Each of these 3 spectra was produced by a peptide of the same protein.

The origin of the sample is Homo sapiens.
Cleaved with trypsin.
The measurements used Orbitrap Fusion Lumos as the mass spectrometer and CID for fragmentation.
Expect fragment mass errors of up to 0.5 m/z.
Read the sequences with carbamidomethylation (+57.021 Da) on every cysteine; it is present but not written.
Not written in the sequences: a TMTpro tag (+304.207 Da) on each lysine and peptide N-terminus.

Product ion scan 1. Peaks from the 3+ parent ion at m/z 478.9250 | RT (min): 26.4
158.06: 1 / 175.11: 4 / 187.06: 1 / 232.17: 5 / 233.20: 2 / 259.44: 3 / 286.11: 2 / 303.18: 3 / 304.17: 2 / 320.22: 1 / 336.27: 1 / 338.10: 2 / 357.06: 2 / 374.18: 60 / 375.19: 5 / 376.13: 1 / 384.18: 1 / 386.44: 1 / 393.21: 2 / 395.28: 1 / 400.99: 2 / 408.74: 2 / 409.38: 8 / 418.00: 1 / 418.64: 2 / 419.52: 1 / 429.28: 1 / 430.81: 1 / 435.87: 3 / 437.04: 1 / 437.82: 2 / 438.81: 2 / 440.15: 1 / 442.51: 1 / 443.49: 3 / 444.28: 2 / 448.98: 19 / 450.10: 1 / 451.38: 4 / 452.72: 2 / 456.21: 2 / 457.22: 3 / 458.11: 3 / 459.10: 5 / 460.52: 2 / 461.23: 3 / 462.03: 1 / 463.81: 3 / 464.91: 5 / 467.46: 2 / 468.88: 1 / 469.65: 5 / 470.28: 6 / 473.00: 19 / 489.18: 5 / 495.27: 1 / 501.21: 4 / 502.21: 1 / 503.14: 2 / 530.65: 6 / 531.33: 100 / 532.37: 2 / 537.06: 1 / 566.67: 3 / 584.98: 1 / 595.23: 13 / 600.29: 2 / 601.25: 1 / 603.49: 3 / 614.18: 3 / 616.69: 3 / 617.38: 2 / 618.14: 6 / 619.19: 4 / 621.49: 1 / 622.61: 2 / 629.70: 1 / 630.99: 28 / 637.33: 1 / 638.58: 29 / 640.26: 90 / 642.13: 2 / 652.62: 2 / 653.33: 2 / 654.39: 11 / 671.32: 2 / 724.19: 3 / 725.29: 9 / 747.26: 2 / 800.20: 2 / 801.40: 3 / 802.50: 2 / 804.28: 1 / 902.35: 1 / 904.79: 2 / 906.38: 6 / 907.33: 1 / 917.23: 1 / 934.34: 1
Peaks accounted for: y1 = 175.11, y3 = 303.18, y4 = 374.18, y5 = 489.18, y6 = 618.14, y9 2+ = 459.10, b5 2+ = 409.38, b7 2+ = 531.33, b8 2+ = 566.67, b9 2+ = 595.23, b10 2+ = 630.99, b4-NH3 = 671.32, precursor-H2O 3+ = 473.00, y4 M+1 = 375.19
Hits:
  GRLGEEDAGAR: very strong

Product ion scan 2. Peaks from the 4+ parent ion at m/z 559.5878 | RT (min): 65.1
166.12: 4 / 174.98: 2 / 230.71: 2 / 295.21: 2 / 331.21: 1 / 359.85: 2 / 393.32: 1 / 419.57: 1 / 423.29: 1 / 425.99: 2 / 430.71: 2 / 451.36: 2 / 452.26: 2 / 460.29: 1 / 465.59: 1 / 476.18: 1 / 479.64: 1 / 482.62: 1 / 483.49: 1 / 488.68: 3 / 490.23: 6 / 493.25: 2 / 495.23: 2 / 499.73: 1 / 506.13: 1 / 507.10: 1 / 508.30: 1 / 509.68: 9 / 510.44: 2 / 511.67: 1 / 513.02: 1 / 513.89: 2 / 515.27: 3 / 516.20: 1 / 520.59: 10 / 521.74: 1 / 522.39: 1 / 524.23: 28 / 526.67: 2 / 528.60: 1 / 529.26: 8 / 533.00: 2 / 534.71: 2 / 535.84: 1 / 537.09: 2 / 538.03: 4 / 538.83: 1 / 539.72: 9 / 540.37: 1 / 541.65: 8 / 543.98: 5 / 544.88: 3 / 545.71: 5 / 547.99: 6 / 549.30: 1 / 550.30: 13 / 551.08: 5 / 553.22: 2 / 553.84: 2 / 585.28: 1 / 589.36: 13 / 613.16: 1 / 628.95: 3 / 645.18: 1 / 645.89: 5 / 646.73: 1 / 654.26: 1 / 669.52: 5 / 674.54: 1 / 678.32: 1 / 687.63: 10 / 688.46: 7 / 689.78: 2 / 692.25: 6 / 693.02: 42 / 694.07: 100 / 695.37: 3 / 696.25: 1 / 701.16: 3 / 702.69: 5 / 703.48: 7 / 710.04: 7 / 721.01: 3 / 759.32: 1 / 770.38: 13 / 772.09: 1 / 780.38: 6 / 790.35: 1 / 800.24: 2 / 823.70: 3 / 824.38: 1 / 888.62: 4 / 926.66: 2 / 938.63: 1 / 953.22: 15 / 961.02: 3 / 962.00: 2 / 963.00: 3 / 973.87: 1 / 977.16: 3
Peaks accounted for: y2 2+ = 166.12, y3 2+ = 230.71, y4 = 589.36, y10 2+ = 628.95, y11 2+ = 693.02, b4 2+ = 539.72, b6 2+ = 645.89, b7 2+ = 710.04, b10 2+ = 888.62, b11 2+ = 953.22
Hits:
  LKEVVLQVEEERR: very strong

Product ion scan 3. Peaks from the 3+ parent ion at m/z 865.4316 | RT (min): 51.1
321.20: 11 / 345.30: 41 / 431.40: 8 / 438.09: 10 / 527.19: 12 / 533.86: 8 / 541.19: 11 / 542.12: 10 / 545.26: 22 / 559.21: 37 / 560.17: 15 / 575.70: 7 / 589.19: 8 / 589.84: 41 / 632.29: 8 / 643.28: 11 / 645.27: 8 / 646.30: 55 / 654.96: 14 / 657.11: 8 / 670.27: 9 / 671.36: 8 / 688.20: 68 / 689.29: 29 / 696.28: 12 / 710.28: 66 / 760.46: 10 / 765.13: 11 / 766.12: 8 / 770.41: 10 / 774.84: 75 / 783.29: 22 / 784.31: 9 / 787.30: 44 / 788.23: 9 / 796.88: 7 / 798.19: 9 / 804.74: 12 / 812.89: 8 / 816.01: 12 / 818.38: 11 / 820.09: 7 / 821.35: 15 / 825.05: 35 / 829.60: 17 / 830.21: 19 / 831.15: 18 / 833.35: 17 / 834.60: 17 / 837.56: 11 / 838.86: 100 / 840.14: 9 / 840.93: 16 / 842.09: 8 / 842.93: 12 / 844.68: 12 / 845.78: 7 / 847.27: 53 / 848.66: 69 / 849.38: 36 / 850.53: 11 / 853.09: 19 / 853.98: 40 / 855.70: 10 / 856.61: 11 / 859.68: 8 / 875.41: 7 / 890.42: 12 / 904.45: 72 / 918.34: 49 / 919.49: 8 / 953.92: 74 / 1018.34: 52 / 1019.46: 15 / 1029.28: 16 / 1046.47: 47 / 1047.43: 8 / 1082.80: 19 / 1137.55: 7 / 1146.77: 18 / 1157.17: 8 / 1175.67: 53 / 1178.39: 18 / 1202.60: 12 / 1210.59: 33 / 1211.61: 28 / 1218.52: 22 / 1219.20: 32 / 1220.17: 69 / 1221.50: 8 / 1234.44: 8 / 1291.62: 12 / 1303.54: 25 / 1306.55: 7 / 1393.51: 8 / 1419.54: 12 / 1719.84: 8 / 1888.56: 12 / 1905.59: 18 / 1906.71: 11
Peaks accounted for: y4 = 559.21, y5 = 688.20, y6 = 787.30, y7 = 918.34, y8 = 1046.47, y10 = 1303.54, y14 = 1719.84, b3 2+ = 345.30, b5 = 875.41, b5 2+ = 438.09, b8 = 1178.39, b8 2+ = 589.84, b9 = 1291.62, b9 2+ = 646.30, b10 = 1419.54, b10 2+ = 710.28, b11 2+ = 774.84, b12 2+ = 838.86, b13 2+ = 904.45, b15 2+ = 1018.34, b16 2+ = 1082.80, b17 2+ = 1146.77, b18 2+ = 1210.59, y4-H2O = 541.19, y5-H2O = 670.27, y10-H2O 2+ = 643.28, b17-H2O 2+ = 1137.55, b14 2+ or y16 2+ = 953.92, precursor-H2O 3+ = 859.68, y4 M+1 = 560.17, y6 M+1 = 788.23, y7 M+1 = 919.49, y8 M+1 = 1047.43
Hits:
  RLDGESSELQEQMVEQQQR: very strong

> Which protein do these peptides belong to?
Myosin-14 (MYH14, Q7Z406).